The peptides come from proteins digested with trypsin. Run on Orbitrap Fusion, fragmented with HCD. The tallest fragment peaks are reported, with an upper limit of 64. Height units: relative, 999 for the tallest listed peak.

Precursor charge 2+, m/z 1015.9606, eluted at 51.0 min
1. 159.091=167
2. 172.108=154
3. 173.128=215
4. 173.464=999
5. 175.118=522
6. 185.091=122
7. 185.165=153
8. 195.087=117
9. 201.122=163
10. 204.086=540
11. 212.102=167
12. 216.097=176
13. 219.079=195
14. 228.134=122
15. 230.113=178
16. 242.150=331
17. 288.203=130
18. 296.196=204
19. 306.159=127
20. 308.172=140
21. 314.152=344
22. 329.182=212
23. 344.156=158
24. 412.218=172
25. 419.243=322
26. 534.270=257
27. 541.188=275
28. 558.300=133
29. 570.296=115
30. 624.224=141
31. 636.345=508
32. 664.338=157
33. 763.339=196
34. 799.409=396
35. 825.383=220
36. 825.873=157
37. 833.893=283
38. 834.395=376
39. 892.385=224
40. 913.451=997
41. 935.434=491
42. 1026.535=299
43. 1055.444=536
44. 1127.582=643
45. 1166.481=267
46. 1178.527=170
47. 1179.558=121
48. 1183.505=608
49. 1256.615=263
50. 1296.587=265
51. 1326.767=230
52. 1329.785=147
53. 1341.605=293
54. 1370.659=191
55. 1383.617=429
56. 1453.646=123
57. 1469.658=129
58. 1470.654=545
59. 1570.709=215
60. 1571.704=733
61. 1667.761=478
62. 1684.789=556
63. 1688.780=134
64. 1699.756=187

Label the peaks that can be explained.
y1 +R 175.118, y2 +M 306.159, y3 +L 419.243, y4 +D 534.270, y6 +ND 763.339, y7 +E 892.385, y8 +Y 1055.444, y9 +Q 1183.505, y10 +I 1296.587, y11 +S 1383.617, y12 +S 1470.654, y13 +T 1571.704, y14 +Q 1699.756, b2 +MS 219.079, y9-NH3 1166.481, b3-H2O 314.152, SIQ internal 329.182

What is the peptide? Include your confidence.
MSIQTSSIQYENDDLMR (very high, 99%)

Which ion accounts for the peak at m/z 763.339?
m/z 763.339 corresponds to y6, i.e. the last 6 residues (NDDLMR), charge 1+.

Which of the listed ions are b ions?
b2.

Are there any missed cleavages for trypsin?
No missed sites.

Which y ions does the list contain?
y1, y2, y3, y4, y6, y7, y8, y9, y10, y11, y12, y13 and y14.